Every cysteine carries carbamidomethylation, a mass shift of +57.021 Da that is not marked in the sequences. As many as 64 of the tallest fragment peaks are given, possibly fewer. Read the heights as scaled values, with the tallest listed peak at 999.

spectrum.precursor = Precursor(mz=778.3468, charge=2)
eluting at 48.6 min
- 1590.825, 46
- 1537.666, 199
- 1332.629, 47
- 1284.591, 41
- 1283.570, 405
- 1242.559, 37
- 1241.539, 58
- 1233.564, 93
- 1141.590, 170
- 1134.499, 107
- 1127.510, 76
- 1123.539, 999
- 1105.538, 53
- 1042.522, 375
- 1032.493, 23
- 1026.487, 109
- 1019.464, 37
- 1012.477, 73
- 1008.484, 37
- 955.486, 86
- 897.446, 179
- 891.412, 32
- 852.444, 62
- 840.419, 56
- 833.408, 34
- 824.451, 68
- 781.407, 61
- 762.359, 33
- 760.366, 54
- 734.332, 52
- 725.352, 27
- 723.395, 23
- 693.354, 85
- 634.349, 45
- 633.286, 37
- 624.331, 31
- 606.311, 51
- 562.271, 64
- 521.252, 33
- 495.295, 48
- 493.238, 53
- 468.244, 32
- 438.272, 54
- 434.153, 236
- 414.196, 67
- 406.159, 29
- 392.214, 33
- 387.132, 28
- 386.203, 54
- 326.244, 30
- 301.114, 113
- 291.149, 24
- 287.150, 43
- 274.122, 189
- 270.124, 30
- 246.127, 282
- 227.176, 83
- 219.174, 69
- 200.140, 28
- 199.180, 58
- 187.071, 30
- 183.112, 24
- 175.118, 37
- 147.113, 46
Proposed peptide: QWNN(+0.98)CAFLESSAK, 0.80; alternatively QWN(+0.98)NCAFLESSAK, 0.10
Identified fragments under the best match:
m/z 147.113: y1
m/z 392.214: y4
m/z 521.252: y5
m/z 634.349: y6
m/z 781.407: y7
m/z 852.444: y8
m/z 1012.477: y9
m/z 1127.510: y10
m/z 1241.539: y11
m/z 200.140: y2-18
m/z 287.150: a2

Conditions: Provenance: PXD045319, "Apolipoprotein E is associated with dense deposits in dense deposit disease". The sample under study is from Homo sapiens. Conditions of this sample: material: laser-microdissected glomeruli (FFPE kidney biopsy); clinical group: C3 glomerulonephritis. Peptides were generated by digestion with trypsin.